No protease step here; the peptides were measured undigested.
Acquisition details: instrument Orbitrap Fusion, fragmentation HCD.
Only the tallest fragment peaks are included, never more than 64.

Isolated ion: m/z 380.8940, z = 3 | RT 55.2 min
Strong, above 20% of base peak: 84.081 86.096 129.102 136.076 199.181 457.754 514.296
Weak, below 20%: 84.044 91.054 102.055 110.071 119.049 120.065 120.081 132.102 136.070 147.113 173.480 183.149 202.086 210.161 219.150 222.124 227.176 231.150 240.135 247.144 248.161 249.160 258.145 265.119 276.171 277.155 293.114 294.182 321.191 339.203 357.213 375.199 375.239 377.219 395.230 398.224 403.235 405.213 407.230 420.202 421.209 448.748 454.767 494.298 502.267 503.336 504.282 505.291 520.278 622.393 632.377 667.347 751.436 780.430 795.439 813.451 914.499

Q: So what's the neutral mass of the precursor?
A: Neutral mass: 1139.660 Da; formula: (m/z − 1.00728) × 3.

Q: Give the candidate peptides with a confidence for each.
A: LLYEKVFKT - near certain

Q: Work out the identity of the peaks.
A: 84.044 = imm E-H2O, 84.081 = imm K-NH3, 86.096 = imm L/I, 102.055 = y1-H2O, 120.065 = y1, 120.081 = imm F, 136.076 = imm Y, 199.181 = a2, 219.150 = internal-VF-CO, 227.176 = b2, 240.135 = internal-EK-H2O, 247.144 = internal-VF, 248.161 = y2, 249.160 = internal-LY-CO, 258.145 = internal-EK, 265.119 = internal-YE-CO, 276.171 = internal-FK, 277.155 = internal-LY, 293.114 = internal-YE, 339.203 = internal-EKV-H2O, 357.213 = internal-EKV, 375.239 = internal-KVF, 377.219 = y3-H2O, 395.230 = y3, 421.209 = internal-YEK, 448.748 = y7-H2O++, 457.754 = y7++, 494.298 = y4, 503.336 = internal-KVFK, 504.282 = internal-EKVF, 505.291 = y8-H2O++, 514.296 = y8++, 520.278 = internal-YEKV, 622.393 = y5, 751.436 = y6, 914.499 = y7